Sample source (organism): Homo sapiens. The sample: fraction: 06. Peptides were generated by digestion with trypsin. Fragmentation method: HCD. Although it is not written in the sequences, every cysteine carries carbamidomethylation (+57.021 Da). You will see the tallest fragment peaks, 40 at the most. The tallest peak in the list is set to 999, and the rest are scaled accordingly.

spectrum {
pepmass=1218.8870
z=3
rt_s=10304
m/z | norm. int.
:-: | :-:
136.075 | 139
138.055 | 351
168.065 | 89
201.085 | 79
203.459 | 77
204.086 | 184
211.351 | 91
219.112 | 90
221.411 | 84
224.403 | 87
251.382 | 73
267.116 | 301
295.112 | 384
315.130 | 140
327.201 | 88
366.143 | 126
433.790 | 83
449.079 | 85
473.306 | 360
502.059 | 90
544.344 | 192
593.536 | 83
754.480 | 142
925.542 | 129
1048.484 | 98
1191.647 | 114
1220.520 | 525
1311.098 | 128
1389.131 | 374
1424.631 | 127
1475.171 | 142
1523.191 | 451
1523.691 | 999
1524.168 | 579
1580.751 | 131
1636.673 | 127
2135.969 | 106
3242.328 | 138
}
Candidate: YMAENPTAGVVQEEEEDN(+0.98)LEYDSDGNPIAPTKK
Probability: 65%
Also possible: YMAENPTAGVVQ(+0.98)EEEEDNLEYDSDGNPIAPTKK [25%]
These differ only in where the modification sits.
Assignments, taking the likeliest candidate:
m/z 473.306: y4
m/z 544.344: y5
m/z 754.480: y7
m/z 925.542: y9
m/z 2135.969: y19
m/z 1311.098: y23(2+)
m/z 1389.131: y25(2+)
m/z 1424.631: y26(2+)
m/z 1475.171: y27(2+)
m/z 1523.691: y28(2+)
m/z 1580.751: y29(2+)
m/z 295.112: b2
m/z 366.143: b3
m/z 267.116: a2
m/z 201.085: internal AE
m/z 315.130: internal AEN
m/z 327.201: internal VVQ
m/z 136.075: immonium Y